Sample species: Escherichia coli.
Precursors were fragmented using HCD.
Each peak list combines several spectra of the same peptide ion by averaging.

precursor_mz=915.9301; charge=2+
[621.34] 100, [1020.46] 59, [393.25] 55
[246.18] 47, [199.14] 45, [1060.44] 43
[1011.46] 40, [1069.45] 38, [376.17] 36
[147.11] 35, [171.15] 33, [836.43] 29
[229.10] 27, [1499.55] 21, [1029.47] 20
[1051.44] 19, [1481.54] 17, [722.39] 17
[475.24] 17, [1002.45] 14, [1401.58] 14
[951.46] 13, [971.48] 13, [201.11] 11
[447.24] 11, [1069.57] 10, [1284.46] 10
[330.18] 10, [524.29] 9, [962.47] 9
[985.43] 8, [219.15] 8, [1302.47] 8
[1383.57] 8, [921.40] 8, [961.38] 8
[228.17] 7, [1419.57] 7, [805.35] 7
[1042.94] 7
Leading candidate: VVMT(+79.97)GPSKDNTPMFVK
Certainty: low, 60%
Not ruled out: VVMTGPS(+79.97)KDNTPMFVK (very low, 35%)
The fragments leave the site open.
From protein: Glyceraldehyde-3-phosphate dehydrogenase A (gapA, P0A9B2) | Protein positions: 117-132 | Organism: Escherichia coli
Peaks accounted for for the first candidate: 147.11 y1+; 171.15 a2+; 199.14 b2+; 201.11 internal PM-CO; 228.17 y2-H2O+; 229.10 internal PM; 246.18 y2+; 330.18 b3+; 376.17 internal PMF; 393.25 y3+; 475.24 internal PMFV; 524.29 y4+; 621.34 y5+; 722.39 y6+; 836.43 y7+; 951.46 y8+